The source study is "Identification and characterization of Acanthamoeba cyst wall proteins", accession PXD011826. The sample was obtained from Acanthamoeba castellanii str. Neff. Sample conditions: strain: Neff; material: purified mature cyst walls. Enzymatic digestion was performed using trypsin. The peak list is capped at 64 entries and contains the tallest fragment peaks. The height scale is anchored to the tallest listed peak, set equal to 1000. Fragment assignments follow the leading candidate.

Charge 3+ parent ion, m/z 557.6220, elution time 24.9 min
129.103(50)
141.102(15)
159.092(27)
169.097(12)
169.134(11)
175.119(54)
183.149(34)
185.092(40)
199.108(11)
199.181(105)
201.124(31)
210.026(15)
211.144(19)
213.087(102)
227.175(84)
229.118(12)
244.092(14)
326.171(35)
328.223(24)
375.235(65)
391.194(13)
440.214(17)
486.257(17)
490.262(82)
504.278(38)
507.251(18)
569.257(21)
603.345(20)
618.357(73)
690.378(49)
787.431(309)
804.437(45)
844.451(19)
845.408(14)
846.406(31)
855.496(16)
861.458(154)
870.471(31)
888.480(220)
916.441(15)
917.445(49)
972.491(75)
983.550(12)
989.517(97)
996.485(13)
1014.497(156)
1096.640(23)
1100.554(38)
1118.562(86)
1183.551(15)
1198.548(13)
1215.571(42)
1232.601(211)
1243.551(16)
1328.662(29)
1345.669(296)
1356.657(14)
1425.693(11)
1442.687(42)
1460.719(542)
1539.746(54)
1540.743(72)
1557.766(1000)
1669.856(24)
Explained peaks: immonium W = 159.092, y1 = 175.119, a2 = 183.149, int PD-28 = 185.092, int TV = 201.124, b2 = 211.144, int PD = 213.087, int DL = 229.118, int NE = 244.092, b3 = 326.171, y3 = 375.235, int PDLN = 440.214, y8-18^2+ = 486.257, y4 = 490.262, int PDLNE = 569.257, y5 = 618.357, y6 = 804.437, y7 = 861.458, y8-17 = 972.491, y8 = 989.517, y9-18 = 1100.554, y9 = 1118.562, y10-17 = 1215.571, y10 = 1232.601, y11-17 = 1328.662, y12 = 1460.719, y13-18 = 1539.746, y13-17 = 1540.743, y13 = 1557.766
Candidate peptides:
1. LPDLNEQGWKDTVR (prob. 0.99)
Calculated mass: 1669.8424 Da | Mass error: +1.1 ppm | Bonds covered: 12 of 13 | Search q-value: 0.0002 | From protein: Twinarginine translocation pathway protein, putative (ACA1_068450, L8HFQ2) | Position in protein: 479-492 | Protein's organism: Acanthamoeba castellanii | Residues the ladder does not order: T12-V13
Probably mixed in: LITPSVISER (2+, m/z 557.83): b2 = 227.175, b3 = 328.223, y3 = 391.194, y4 = 504.278, y5 = 603.345, y6 = 690.378, y7 = 787.431, y8 = 888.480